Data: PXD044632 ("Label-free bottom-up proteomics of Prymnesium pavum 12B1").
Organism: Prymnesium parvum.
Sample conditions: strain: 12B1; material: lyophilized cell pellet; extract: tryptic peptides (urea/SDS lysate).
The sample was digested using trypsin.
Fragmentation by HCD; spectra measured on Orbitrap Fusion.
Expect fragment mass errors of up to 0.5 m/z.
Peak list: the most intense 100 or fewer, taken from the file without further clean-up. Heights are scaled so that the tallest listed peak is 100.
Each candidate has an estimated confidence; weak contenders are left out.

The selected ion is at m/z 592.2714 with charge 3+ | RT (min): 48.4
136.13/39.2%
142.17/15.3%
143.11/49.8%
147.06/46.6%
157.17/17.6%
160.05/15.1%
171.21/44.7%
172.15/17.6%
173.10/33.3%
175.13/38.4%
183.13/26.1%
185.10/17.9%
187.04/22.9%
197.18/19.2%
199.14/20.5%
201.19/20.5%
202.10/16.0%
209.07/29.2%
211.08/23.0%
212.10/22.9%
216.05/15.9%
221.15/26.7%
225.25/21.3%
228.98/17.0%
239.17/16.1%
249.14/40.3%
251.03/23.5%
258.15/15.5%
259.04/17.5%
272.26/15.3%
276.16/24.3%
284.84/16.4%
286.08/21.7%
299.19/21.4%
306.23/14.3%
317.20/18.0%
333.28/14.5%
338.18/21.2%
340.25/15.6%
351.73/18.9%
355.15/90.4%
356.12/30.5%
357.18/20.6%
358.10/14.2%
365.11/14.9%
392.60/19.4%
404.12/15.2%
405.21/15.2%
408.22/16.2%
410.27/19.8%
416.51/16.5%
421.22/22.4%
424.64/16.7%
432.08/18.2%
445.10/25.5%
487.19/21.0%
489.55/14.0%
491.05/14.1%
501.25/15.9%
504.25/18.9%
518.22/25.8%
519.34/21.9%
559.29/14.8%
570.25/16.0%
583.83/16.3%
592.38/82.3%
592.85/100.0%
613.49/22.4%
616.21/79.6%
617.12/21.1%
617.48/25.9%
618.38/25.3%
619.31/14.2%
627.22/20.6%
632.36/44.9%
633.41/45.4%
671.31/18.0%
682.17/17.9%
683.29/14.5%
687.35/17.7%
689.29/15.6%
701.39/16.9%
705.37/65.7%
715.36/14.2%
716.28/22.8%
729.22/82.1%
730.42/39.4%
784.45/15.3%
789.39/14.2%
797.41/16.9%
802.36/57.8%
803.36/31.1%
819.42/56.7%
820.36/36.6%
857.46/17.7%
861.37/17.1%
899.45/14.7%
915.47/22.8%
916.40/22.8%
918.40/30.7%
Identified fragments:
y1 +K	147.06
y2 +E	276.16
y3 +E	405.21
y4 +V	504.25
y7 +GGS	705.37
y8 +N	819.42
y8 2+	410.27
y9 +V	918.40
b2 +AH	209.07
b4 +M(ox)M	487.19
b5 +E	616.21
b6 +I	729.22
b6 2+	365.11
y2-H2O	258.15
y7-H2O	687.35
b5 isotope	617.12
b6 isotope	730.42
y8 isotope	820.36
Peptide candidates:
#1 AHM(ox)MEIQVNGGSVEEK (prob. 75%)
#2 AHMM(ox)EIQVNGGSVEEK (prob. 25%)
Same sequence; the site is what is uncertain.
Protein: 60S ribosomal protein L3 (AB1Y20_021174, A0AB34JLI9) | Location: 176-191 | Species: Prymnesium parvum